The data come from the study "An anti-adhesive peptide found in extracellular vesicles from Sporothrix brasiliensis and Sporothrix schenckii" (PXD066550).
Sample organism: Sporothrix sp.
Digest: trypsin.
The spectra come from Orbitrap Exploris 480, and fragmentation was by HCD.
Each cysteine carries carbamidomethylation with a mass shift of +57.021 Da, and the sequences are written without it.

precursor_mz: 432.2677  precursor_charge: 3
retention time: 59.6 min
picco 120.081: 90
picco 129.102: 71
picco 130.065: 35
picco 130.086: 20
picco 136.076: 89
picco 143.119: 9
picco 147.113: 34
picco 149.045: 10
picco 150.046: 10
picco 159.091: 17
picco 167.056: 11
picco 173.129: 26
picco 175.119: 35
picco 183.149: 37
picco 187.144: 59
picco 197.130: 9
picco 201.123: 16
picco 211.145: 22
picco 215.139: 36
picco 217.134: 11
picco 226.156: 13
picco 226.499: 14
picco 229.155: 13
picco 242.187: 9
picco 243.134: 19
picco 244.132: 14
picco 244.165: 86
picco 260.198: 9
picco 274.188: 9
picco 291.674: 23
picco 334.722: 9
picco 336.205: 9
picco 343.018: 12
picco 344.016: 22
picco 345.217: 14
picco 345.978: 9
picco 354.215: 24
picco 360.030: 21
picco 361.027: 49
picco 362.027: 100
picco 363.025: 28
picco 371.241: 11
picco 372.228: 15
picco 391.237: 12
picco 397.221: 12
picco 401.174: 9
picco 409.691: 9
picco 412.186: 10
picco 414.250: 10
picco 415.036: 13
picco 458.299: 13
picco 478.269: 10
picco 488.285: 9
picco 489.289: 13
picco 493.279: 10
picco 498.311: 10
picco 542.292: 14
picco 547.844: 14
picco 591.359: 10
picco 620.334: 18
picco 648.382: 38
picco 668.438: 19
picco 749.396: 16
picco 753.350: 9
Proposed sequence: LKAWQPILTPK - near certain
Formula: C63H103N15O14 | Error: +0.3 ppm | Explained intensity: 22% | Bond coverage: 7 of 10 | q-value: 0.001 | Precursor neutral mass: 1293.781 Da
Fragment matches:
mz,ion
129.102,y(1)-18
130.086,y(1)-17
147.113,y(1)
159.091,imm W
226.156,y(2)-18
242.187,b(2)
244.165,y(2)
334.722,y(6)^2
345.217,y(3)
458.299,y(4)
591.359,y(10)^2
668.438,y(6)